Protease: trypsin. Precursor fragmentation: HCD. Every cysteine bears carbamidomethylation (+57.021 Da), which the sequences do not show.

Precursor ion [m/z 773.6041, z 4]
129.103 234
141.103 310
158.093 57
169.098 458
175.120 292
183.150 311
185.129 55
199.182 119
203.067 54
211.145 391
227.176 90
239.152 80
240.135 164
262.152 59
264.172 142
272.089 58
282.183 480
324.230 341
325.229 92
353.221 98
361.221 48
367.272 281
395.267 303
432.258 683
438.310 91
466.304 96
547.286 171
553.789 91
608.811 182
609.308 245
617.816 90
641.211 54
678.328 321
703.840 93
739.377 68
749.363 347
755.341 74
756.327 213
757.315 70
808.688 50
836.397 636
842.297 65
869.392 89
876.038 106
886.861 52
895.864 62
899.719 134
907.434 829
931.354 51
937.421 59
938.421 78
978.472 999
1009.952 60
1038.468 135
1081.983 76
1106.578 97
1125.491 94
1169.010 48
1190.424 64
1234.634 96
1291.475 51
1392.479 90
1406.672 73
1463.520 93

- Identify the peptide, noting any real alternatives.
  APLLASDSSSSGGSHSEDGDQKAASAMDAVSR
Confidence in the match: 0.99

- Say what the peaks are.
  {"y(1)": 175.120, "y(2)": 262.152, "y(3)": 361.221, "y(4)": 432.258, "y(5)": 547.286, "y(6)": 678.328, "y(7)": 749.363, "y(8)": 836.397, "y(9)": 907.434, "y(10)": 978.472, "y(11)": 1106.578, "y(11)^2": 553.789, "y(12)": 1234.634, "y(12)^2": 617.816, "y(14)": 1406.672, "y(14)^2": 703.840, "y(17)^2": 869.392, "y(20)^2": 1009.952, "y(21)^2": 1038.468, "y(22)^2": 1081.983, "y(23)^2": 1125.491, "y(24)^2": 1169.010, "y(25)^3": 808.688, "y(27)^3": 876.038, "y(28)^3": 899.719, "y(29)^3": 937.421, "b(2)": 169.098, "b(3)": 282.183, "b(4)": 395.267, "b(5)": 466.304, "y(1)-NH3": 158.093, "y(12)-H2O^2": 608.811, "y(12)-NH3^2": 609.308, "b(3)-H2O": 264.172, "a(2)": 141.103, "a(4)": 367.272, "a(5)": 438.310, "internal PL-CO": 183.150, "internal LA": 185.129, "internal LL-CO": 199.182, "internal SD": 203.067, "internal PL": 211.145, "internal LL": 227.176, "internal PLL": 324.230}

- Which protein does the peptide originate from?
  Serine/threonine-protein phosphatase 6 regulatory subunit 2 (PPP6R2, O75170), residues 815 to 846.

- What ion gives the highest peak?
  mz=978.472; ion=y(10); description=the last 10 residues (AASAMDAVSR), charge 1+